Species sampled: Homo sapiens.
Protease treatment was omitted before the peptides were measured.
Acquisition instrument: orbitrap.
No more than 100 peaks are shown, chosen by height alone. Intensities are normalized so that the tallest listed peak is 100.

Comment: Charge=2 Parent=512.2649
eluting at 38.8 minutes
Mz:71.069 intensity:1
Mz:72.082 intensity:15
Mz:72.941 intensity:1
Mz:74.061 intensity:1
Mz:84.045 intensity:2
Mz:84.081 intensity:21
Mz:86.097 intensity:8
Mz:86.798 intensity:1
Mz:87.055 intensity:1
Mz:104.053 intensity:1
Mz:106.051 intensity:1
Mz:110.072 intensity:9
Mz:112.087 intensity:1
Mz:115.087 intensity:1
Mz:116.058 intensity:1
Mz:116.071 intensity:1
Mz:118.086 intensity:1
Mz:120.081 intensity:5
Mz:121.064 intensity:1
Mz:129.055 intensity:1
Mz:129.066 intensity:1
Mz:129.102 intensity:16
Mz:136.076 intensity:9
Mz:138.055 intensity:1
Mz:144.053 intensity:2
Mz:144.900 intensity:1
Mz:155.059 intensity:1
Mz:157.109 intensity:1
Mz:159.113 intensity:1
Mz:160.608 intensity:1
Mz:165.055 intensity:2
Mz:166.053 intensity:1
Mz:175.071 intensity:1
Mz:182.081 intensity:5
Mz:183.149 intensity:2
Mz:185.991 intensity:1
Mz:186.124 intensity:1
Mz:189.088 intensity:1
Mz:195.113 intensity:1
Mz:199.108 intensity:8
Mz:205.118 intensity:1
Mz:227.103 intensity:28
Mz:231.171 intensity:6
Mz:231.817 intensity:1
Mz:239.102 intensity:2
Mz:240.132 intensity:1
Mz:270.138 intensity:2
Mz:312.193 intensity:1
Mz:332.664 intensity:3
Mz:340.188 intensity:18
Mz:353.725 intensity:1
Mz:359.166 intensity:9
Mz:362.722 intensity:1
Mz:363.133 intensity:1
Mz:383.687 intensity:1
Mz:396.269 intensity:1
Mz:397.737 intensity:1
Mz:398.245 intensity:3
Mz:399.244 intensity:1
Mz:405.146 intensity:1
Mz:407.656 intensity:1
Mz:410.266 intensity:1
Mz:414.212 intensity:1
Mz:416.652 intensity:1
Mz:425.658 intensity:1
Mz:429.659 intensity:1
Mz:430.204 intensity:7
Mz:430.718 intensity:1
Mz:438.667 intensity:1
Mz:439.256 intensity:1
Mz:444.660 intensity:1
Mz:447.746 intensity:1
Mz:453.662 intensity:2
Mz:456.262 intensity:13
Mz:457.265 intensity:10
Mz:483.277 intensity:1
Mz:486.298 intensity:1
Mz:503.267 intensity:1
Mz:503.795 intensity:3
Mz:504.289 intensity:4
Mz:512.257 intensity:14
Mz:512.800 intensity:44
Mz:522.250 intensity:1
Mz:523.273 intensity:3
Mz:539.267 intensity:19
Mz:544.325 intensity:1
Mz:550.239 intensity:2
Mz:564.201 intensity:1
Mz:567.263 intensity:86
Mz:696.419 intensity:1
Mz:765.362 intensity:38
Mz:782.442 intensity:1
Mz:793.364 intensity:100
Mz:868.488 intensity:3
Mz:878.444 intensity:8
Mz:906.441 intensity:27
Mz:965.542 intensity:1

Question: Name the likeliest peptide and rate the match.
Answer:
1) RSDAHPELV: 0.99

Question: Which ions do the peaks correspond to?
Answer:
mz,ion
72.082,immonium V
84.045,immonium E-H2O
86.097,immonium L/I
110.072,immonium H
112.087,immonium R-NH3
118.086,y1
199.108,internal PE-CO
227.103,internal PE
231.171,y2
332.664,b6 2+
340.188,internal PEL
359.166,b3
430.204,b4
439.256,y4-H2O
503.267,p-H2O 2+
539.267,a5
550.239,b5-NH3
567.263,b5
765.362,a7
793.364,b7
878.444,a8
906.441,b8

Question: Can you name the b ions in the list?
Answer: b3, b4, b5, b6, b7 and b8.

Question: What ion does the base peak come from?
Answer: m/z 793.364: b7, the first 7 residues (RSDAHPE), charge 1+.